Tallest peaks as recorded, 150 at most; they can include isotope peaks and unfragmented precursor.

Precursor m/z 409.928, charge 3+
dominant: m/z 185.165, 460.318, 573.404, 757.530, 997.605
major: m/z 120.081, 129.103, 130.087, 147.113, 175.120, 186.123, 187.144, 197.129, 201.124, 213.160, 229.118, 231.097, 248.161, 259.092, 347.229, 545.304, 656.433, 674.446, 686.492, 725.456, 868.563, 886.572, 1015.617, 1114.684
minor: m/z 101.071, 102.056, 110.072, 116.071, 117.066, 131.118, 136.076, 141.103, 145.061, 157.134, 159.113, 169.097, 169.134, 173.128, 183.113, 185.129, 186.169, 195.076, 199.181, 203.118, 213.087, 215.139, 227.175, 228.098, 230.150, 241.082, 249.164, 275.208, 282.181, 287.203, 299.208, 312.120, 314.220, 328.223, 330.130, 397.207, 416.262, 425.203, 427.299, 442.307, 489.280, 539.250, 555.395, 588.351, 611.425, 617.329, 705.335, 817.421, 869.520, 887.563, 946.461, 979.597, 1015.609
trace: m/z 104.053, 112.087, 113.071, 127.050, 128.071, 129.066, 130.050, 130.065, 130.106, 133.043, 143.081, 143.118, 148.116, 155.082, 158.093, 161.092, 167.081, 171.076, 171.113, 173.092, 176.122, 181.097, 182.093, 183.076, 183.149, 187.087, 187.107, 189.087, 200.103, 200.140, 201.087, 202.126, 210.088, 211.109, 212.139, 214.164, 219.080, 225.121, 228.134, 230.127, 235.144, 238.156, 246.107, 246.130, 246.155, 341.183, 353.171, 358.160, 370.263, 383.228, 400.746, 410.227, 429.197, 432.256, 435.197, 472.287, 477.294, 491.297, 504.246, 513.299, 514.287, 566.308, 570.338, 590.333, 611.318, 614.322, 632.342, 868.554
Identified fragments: 147.113: y1 +K, 275.208: y2 +K, 573.404: y4 +LK[Carbamidomethyl], 686.492: y5 +L, 757.530: y6 +A, 886.572: y7 +E, 1015.617: y8 +E, 1114.684: y9 +V, 213.160: b2 +LV, 129.103: y1-H2O, 130.087: y1-NH3, 555.395: y4-H2O, 868.563: y7-H2O, 997.605: y8-H2O, 185.165: a2, 157.134: int. AL-CO, 173.092: int. EA-CO, 183.076: int. EA-H2O, 185.129: int. AL, 199.181: int. LL-CO, 201.087: int. EA, 201.124: int. VE-CO, 211.109: int. VE-H2O, 227.175: int. LL, 229.118: int. VE, 231.097: int. EE-CO, 241.082: int. EE-H2O, 259.092: int. EE, 299.208: int. LK[Carbamidomethyl], 312.120: int. EEA-H2O, 314.220: int. K[Carbamidomethyl]K, 330.130: int. EEA, 358.160: int. VEE, 427.299: int. LK[Carbamidomethyl]K, 429.197: int. VEEA, 102.056: imm(E), 148.116: y1 isotope, 186.169: a2 isotope, 202.126: int. VE-CO isotope, 214.164: b2 isotope
Matches:
- LVEEALLK[Carbamidomethyl]KK, 65%
- LVEEALLKK[Carbamidomethyl]K, 10%
The peaks do not settle the modification site.
Neutral mass: 1226.762 Da

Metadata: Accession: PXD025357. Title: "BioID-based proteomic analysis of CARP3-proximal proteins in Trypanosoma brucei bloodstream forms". Sample source (organism): Trypanosoma brucei. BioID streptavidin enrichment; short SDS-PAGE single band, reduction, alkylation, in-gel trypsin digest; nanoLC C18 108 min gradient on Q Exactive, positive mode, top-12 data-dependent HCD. Proteins were cut into peptides with trypsin. Note that the instrument was Q Exactive. These are deconvoluted peaks, so an ion of higher charge, the precursor included, can appear at its 1+ m/z.